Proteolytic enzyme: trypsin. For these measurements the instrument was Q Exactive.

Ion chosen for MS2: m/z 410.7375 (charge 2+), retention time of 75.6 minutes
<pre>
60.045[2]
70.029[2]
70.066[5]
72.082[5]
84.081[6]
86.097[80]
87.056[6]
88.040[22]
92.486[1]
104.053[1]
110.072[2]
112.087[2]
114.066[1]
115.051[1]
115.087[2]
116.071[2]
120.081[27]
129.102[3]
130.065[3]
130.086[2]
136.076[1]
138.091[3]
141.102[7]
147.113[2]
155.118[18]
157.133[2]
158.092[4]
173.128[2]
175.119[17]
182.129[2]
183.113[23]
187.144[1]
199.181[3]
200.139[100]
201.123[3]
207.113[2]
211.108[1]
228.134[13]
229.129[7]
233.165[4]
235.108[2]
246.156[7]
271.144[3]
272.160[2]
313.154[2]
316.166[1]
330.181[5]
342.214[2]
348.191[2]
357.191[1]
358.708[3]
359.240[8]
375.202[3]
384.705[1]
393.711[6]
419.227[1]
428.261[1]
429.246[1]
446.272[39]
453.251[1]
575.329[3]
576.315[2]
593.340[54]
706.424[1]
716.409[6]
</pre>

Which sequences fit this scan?
1. NLFSLAR, confident, 99%

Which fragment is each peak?
175.12 (y1 +R); 246.16 (y2 +A); 359.24 (y3 +L); 446.27 (y4 +S); 593.34 (y5 +F); 706.42 (y6 +L); 228.13 (b2 +NL); 375.20 (b3 +F); 158.09 (y1-NH3); 229.13 (y2-NH3); 342.21 (y3-NH3); 428.26 (y4-H2O); 429.25 (y4-NH3); 576.32 (y5-NH3); 211.11 (b2-NH3); 357.19 (b3-H2O); 87.06 (a1); 200.14 (a2); 173.13 (int(SL-CO)); 183.11 (int(SL-H2O)); 201.12 (int(SL)); 207.11 (int(FS-CO)); 235.11 (int(FS)); 272.16 (int(SLA)); 330.18 (int(LFS-H2O)); 348.19 (int(LFS)); 419.23 (int(FSLA)); 60.05 (immonium S); 86.10 (immonium L/I); 112.09 (immonium R-NH3); 120.08 (immonium F)

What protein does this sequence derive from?
vesicle-fusing ATPase (vps4b, A0A8C4EU96), residues 283 to 289 (not unique: other genes encoding it, 1).

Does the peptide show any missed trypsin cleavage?
It has none.